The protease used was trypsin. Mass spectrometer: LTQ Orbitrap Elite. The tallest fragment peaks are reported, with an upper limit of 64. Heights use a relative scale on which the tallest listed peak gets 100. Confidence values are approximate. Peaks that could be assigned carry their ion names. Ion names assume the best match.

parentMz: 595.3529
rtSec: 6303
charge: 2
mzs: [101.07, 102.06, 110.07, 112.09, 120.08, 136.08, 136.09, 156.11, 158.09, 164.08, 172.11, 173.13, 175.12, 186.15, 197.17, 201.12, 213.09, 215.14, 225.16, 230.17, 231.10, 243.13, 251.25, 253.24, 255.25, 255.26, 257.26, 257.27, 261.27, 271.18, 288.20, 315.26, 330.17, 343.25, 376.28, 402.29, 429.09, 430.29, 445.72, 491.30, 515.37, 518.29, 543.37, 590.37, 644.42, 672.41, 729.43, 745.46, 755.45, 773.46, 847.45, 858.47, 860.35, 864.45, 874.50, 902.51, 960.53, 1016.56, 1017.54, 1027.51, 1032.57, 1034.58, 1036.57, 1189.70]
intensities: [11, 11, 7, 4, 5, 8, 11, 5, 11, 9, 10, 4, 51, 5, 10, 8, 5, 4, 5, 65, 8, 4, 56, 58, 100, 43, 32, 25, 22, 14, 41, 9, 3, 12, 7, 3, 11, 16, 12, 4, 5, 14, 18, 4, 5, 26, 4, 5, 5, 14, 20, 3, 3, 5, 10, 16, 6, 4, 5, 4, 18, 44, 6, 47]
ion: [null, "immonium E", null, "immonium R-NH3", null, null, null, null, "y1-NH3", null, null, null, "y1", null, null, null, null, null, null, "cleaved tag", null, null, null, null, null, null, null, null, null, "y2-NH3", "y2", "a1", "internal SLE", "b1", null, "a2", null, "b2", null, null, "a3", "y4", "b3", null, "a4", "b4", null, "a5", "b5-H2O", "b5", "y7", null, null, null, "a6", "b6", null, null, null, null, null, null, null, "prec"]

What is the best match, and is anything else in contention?
[TMT6plex]-LSLETEIR 0.99

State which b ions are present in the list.
b1, b2, b3, b4, b5 and b6.

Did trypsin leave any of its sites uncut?
Missed cleavages: none.

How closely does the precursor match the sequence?
Using the theoretical m/z of 595.3531, one obtains an error of -0.4 ppm.

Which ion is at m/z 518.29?
The peak at m/z 518.29 comes from y4, that is, the last 4 residues (TEIR), charge 1+.